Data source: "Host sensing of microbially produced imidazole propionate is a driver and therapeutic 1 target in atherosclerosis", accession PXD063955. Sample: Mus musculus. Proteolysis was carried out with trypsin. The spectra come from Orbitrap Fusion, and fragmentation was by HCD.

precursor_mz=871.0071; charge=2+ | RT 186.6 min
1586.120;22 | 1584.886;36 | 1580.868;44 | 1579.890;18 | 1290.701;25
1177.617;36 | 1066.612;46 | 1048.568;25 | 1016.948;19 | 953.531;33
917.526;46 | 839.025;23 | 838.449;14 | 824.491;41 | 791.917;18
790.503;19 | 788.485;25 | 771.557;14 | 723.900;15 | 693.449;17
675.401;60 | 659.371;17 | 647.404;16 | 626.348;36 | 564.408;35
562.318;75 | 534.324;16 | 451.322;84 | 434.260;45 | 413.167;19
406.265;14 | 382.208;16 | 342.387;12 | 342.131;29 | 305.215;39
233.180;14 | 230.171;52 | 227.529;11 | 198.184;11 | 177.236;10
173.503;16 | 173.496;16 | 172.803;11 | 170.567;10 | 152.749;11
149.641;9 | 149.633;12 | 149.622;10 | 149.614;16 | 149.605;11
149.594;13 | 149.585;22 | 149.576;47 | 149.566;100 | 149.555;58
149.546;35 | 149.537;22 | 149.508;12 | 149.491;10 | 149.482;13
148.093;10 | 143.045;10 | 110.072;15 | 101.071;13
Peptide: [+304.2071]-EQIIEMELK[+304.2071]
Est. probability: 0.99
Runners-up: none found
Mods: a TMTpro tag on the N-terminus and a TMTpro tag on K9
Molecular formula: C65[13C]14H135N13[15N]4O23S
Matched intensity: 42%
Cleavages seen: 8 of 8
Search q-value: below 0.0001
Protein match: Stalled ribosome sensor GCN1 (Gcn1, E9PVA8)
Measured neutral mass: 1740.000 Da
Residues the ladder does not order: none
Interpreted peaks: imm(Q) (101.071) | tag ion (305.215) | a1 (406.265) | b1 (434.260) | y1 (451.322) | a2 (534.324) | b2 (562.318) | y2 (564.408) | a3 (647.404) | b3 (675.401) | y3 (693.449) | b4 (788.485) | y4 (824.491) | b5 (917.526) | y5 (953.531) | b6 (1048.568) | y6 (1066.612) | b7 (1177.617) | b8 (1290.701)